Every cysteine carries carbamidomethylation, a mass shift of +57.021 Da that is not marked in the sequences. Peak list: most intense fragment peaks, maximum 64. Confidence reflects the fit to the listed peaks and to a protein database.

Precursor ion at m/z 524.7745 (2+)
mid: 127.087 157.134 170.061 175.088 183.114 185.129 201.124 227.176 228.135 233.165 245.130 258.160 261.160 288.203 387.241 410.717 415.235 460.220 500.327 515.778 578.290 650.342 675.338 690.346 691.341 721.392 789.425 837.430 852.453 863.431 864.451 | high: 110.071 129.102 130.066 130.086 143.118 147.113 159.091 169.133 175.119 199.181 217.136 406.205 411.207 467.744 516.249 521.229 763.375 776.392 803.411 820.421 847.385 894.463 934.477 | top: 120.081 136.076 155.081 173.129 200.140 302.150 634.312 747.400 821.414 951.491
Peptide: PGFLLDSSGR [confident, 99%]
Modifications: none
Mass error: -0.4 ppm
Bond coverage: 7 of 9
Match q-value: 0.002
Precursor neutral mass: 1047.534 Da
Order taken from the database: S7-G9
Peaks accounted for: [(120.081, "imm. F"), (127.087, "a2+"), (155.081, "b2+"), (175.119, "y1+"), (302.150, "b3+"), (387.241, "a4+"), (406.205, "y4+"), (415.235, "b4+"), (521.229, "y5+"), (634.312, "y6+"), (747.400, "y7+"), (894.463, "y8+"), (934.477, "y9-NH3+"), (951.491, "y9+")]

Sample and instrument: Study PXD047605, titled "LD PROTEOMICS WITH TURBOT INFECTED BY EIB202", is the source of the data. Taxonomy: Scophthalmus maximus. Sample details: material: liver lipid droplets; time: 48 hours post-injection; treatment: PBS injection (control). The protease here was trypsin. These are HCD spectra acquired on Q Exactive HF.